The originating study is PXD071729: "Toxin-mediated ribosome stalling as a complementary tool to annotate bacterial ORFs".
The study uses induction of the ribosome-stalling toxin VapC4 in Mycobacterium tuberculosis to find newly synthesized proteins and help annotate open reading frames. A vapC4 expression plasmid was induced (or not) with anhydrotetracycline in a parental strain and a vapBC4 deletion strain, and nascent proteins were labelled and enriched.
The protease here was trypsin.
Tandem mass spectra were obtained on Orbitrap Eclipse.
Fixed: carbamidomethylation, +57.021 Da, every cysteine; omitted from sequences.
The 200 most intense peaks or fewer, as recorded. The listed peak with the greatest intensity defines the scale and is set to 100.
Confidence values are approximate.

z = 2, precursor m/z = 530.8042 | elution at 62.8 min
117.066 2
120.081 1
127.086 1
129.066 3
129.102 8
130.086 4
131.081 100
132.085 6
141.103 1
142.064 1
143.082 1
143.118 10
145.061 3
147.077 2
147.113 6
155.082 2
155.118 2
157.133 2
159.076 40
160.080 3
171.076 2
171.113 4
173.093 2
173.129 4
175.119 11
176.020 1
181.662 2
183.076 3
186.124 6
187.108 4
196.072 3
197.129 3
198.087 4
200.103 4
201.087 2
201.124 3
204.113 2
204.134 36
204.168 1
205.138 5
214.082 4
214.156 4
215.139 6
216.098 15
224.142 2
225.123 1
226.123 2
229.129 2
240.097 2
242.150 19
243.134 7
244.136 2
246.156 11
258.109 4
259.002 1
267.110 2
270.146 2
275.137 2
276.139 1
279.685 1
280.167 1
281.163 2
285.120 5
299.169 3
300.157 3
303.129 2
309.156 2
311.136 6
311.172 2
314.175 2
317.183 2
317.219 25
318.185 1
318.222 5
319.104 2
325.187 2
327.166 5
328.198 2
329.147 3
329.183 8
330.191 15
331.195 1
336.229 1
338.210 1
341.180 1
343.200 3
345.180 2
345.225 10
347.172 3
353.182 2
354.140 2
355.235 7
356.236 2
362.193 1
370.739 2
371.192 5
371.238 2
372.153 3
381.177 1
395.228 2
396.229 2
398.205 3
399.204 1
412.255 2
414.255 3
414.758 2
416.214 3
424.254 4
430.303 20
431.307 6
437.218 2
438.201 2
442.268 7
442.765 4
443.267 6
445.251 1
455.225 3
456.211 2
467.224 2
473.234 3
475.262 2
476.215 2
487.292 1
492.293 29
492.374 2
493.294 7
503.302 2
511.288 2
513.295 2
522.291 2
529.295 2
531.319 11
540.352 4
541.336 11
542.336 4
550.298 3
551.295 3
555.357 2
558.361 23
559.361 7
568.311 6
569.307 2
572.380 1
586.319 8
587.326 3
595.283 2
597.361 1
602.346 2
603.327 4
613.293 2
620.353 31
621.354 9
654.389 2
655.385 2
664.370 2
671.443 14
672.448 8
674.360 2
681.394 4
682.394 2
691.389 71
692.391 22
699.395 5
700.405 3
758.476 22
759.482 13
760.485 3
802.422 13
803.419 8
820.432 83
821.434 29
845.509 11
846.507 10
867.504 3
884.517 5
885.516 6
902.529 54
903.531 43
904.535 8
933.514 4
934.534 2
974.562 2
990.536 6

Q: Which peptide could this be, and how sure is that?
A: {"SAGSSIQLLGK": "99%"}

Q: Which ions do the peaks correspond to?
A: 117.066 is internal GS-28, 129.102 is y1-18, 130.086 is y1-17, 131.081 is a2, 132.085 is a2 13C, 143.118 is internal LG-28, 145.061 is internal GS, 147.113 is y1, 159.076 is b2, 160.080 is b2 13C, 171.113 is internal LG, 173.129 is internal SI-28, 186.124 is y2-18, 187.108 is y2-17, 198.087 is b3-18, 201.124 is internal SI, 204.134 is y2, 205.138 is y2 13C, 216.098 is b3, 275.137 is a4, 279.685 is y5^2, 285.120 is b4-18, 303.129 is b4, 311.172 is internal SIQ-18, 317.219 is y3, 318.222 is y3 13C, 329.183 is internal SIQ, 336.229 is y6^2, 345.180 is internal GSSI, 355.235 is internal IQL, 356.236 is internal IQL 13C, 370.739 is y7-18^2, 371.238 is y7-18^2 13C, 372.153 is b5-18, 412.255 is internal QLLG, 414.255 is y8-18^2, 414.758 is y8-18^2 13C, 416.214 is internal SSIQ, 430.303 is y4, 431.307 is y4 13C, 442.268 is internal SIQL, 487.292 is y10^2, 522.291 is precursor-17^2, 541.336 is y5-17, 542.336 is y5-17 13C, 558.361 is y5, 559.361 is y5 13C, 613.293 is b7-18, 671.443 is y6, 672.448 is y6 13C, 758.476 is y7, 759.482 is y7 13C, 760.485 is y7 13C2, 845.509 is y8, 846.507 is y8 13C, 884.517 is y9-18, 902.529 is y9, 903.531 is y9 13C, 904.535 is y9 13C2
Probably mixed in: AGIEAQFVAR, 2+, precursor 531.29. Ions: 129.066 is b2, 175.119 is y1, 242.150 is b3, 246.156 is y2, 345.225 is y3, 371.192 is b4, 492.293 is y4, 620.353 is y5, 691.389 is y6, 820.432 is y7, 933.514 is y8, 990.536 is y9